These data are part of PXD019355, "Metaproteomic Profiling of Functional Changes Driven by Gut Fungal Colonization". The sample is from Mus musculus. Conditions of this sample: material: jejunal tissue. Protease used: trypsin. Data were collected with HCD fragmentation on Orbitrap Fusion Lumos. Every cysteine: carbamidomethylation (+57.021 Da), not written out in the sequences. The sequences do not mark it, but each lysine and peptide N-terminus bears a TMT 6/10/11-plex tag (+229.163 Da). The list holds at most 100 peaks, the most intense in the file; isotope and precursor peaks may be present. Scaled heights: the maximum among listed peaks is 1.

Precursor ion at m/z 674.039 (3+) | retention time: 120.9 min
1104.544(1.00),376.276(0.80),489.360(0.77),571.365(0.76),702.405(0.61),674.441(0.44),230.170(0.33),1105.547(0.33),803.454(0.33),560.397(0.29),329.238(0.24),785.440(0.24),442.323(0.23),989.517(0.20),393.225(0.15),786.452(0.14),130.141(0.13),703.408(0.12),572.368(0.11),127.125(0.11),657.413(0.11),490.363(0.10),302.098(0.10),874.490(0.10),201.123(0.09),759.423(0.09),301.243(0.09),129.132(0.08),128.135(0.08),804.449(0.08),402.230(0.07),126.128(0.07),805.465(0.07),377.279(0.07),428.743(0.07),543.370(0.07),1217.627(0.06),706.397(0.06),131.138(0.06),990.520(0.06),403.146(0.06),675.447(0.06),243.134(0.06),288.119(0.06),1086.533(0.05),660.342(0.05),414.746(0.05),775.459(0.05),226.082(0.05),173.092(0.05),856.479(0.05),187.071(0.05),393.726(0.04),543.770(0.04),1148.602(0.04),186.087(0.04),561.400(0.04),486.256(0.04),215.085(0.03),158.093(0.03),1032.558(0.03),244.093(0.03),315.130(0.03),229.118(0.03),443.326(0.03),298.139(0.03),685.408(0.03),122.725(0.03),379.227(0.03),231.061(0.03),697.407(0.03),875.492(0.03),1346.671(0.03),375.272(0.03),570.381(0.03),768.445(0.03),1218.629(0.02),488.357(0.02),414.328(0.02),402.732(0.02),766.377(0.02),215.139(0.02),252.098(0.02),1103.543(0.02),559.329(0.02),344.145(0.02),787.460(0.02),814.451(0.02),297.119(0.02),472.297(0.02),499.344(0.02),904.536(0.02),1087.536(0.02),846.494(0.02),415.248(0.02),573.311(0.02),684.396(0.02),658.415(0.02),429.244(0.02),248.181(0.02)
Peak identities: 1104.544 [b8]; 376.276 [y1]; 489.360 [y2]; 571.365 [b3]; 702.405 [b4]; 230.170 [cleaved tag]; 1105.547 [b8 M+1]; 803.454 [b5]; 560.397 [y3]; 329.238 [b1]; 785.440 [b5-H2O]; 442.323 [b2]; 989.517 [b7]; 130.141 [tag reporter]; 703.408 [b4 M+1]; 572.368 [b3 M+1]; 127.125 [tag reporter]; 657.413 [y4-NH3]; 490.363 [y2 M+1]; 302.098 [internal ADD]; 874.490 [b6]; 201.123 [internal DL-CO]; 301.243 [a1]; 129.132 [tag reporter]; 128.135 [tag reporter]; 126.128 [tag reporter]; 377.279 [y1 M+1]; 543.370 [a3]; 1217.627 [b9]; 131.138 [tag reporter]; 990.520 [b7 M+1]; 403.146 [internal TADD]; 243.134 [internal LE]; 288.119 [internal TAD]; 1086.533 [b8-H2O]; 775.459 [a5]; 226.082 [internal EN-H2O]; 173.092 [internal TA]; 856.479 [b6-H2O]; 187.071 [internal AD]; 186.087 [internal NA]; 561.400 [y3 M+1]; 158.093 [internal NA-CO]; 244.093 [internal EN]; 315.130 [internal ENA]; 229.118 [internal DL]; 443.326 [b2 M+1]; 231.061 [internal DD]; 875.492 [b6 M+1]; 1346.671 [b10]; 1218.629 [b9 M+1]; 414.328 [a2]; 215.139 [internal LE-CO]; 344.145 [internal DDL]; 297.119 [internal ENA-H2O]; 1087.536 [b8-H2O M+1]; 846.494 [a6]; 684.396 [b4-H2O]; 658.415 [y4-NH3 M+1]
Best candidate: VLEMTADDLENALK
Probability: 99%
Molecular formula: C82[13C]8H152N18[15N]2O29S
Theoretical neutral mass: 2019.0964 Da
Bonds covered: 13 of 13
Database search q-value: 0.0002
Neutral mass: 2019.095 Da
Cleavage: one end was not made by the enzyme